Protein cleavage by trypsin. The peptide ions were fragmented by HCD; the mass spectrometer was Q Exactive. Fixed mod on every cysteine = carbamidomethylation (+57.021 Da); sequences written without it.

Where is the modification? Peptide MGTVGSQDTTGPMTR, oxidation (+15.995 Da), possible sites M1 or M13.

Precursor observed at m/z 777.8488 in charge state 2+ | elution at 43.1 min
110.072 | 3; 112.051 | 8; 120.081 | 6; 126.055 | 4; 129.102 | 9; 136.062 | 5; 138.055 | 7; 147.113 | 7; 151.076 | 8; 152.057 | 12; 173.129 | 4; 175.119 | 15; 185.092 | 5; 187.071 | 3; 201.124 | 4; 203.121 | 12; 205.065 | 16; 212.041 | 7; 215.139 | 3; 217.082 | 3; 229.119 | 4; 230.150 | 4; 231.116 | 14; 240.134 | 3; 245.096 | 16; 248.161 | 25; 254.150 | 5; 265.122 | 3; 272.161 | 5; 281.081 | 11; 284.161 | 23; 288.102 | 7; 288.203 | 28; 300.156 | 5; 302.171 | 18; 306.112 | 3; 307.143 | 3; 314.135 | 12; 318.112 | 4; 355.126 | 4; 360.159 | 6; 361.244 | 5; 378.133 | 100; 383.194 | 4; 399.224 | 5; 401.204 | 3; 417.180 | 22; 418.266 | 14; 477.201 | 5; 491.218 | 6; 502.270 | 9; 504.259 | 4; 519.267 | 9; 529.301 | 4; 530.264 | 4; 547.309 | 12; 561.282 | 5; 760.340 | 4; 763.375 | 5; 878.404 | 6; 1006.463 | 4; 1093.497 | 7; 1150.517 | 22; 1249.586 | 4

For b2 at 205.065, y10 at 1093.497 and y11 at 1150.517, M1 gives a match and placement on M13 gives none. Position of the modification: M1. Written out: M(ox)GTVGSQDTTGPMTR.

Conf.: almost certain
Identified fragments: 175.12 (y1); 205.07 (b2); 288.10 (b3-H2O); 306.11 (b3); 504.26 (y4); 561.28 (y5); 763.38 (y7); 878.40 (y8); 1006.46 (y9); 1093.50 (y10); 1150.52 (y11); 1249.59 (y12)